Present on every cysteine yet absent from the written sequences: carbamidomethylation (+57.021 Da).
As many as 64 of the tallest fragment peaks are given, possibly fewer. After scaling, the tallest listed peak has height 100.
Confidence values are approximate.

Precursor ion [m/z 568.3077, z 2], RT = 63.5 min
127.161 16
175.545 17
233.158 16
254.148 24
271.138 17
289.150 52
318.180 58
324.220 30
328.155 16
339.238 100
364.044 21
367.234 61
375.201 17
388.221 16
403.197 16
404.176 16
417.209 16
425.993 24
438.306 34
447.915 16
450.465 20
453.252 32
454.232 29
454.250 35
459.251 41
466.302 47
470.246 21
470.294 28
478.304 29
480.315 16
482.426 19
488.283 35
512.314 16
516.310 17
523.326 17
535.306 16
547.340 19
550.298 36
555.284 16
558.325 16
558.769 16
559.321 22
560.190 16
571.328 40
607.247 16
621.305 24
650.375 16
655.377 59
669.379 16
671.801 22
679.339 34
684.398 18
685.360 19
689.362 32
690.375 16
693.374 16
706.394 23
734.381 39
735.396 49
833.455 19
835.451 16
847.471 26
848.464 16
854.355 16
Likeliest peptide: IFGYPVGIVGN, 98%
Calculated monoisotopic mass: 1134.6073 Da
Intensity explained: 20%
Bond coverage: 6 of 10
Species: Homo sapiens
Specificity: one end was not made by the enzyme
Peak assignments:
127.161 16 ?
175.545 17 ?
233.158 16 ?
254.148 24 ?
271.138 17 y3-H2O
289.150 52 y3
318.180 58 b3
324.220 30 ?
328.155 16 ?
339.238 100 ?
364.044 21 ?
367.234 61 ?
375.201 17 ?
388.221 16 ?
403.197 16 ?
404.176 16 ?
417.209 16 ?
425.993 24 ?
438.306 34 ?
447.915 16 ?
450.465 20 ?
453.252 32 ?
454.232 29 ?
454.250 35 ?
459.251 41 y5
466.302 47 ?
470.246 21 ?
470.294 28 ?
478.304 29 ?
480.315 16 ?
482.426 19 ?
488.283 35 ?
512.314 16 ?
516.310 17 ?
523.326 17 ?
535.306 16 ?
547.340 19 ?
550.298 36 ?
555.284 16 ?
558.325 16 y6
558.769 16 ?
559.321 22 ?
560.190 16 ?
571.328 40 ?
607.247 16 ?
621.305 24 ?
650.375 16 ?
655.377 59 y7
669.379 16 ?
671.801 22 ?
679.339 34 ?
684.398 18 ?
685.360 19 ?
689.362 32 ?
690.375 16 ?
693.374 16 ?
706.394 23 a7
734.381 39 b7
735.396 49 ?
833.455 19 ?
835.451 16 ?
847.471 26 b8
848.464 16 ?
854.355 16 ?

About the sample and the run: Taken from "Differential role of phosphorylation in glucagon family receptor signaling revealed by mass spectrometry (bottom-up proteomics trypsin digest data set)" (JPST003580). Sample source (organism): Homo sapiens. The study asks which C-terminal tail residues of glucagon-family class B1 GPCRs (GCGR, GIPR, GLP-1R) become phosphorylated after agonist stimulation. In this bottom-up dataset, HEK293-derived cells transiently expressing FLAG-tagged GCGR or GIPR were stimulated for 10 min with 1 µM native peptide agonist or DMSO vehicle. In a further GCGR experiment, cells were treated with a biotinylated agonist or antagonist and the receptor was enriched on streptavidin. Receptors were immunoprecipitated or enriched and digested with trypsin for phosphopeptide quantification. Sample details: strain: FreeStyle 293-F; material: cells; treatment: biotinylated GCGR antagonist; dose: 1 µM; time: 10 min. Proteolysis was carried out with trypsin.